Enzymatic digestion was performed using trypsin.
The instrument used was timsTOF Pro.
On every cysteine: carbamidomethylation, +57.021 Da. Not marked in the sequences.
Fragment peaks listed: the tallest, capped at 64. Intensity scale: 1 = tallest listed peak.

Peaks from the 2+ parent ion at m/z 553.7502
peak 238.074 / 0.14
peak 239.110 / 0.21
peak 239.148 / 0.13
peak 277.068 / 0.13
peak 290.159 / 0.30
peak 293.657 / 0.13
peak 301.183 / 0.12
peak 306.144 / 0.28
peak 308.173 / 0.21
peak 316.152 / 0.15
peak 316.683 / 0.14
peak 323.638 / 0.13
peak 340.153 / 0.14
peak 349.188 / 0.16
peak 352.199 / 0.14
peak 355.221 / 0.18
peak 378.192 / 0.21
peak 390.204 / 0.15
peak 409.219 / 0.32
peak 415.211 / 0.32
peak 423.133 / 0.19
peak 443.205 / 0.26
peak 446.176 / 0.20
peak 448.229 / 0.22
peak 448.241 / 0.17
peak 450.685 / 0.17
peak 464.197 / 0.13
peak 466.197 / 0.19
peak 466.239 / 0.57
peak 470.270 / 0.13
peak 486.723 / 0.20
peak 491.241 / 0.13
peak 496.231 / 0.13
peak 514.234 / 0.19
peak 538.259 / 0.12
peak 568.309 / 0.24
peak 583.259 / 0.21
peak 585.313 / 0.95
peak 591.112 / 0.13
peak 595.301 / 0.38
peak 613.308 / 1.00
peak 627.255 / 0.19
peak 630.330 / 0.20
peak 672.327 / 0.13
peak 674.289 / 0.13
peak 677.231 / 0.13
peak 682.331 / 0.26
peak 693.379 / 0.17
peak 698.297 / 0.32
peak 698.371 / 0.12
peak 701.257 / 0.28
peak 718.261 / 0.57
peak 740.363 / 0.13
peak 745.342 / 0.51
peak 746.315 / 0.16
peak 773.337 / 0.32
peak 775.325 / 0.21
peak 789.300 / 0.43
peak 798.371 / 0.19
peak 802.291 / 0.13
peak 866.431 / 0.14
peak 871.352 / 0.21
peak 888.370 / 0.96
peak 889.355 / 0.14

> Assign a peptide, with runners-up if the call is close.
VAHTGFCDTV
Chance of being right: 98%

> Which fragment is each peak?
b3-H2O+ 290.159, internal TGF 306.144, b3+ 308.173, y3-H2O+ 316.152, b4+ 409.219, internal FCD 423.133, internal HTGF 443.205, b5-H2O+ 448.229, b5+ 466.239, a6+ 585.313, b6-H2O+ 595.301, b6+ 613.308, a7+ 745.342, b7+ 773.337, b8+ 888.370

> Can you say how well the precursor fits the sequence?
Theoretical m/z 553.7504; mass error -0.4 ppm.

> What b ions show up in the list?
b3, b4, b5, b6, b7 and b8.

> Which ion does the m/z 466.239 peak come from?
Peak m/z 466.239 -> b5+: the first 5 residues (VAHTG), charge 1+.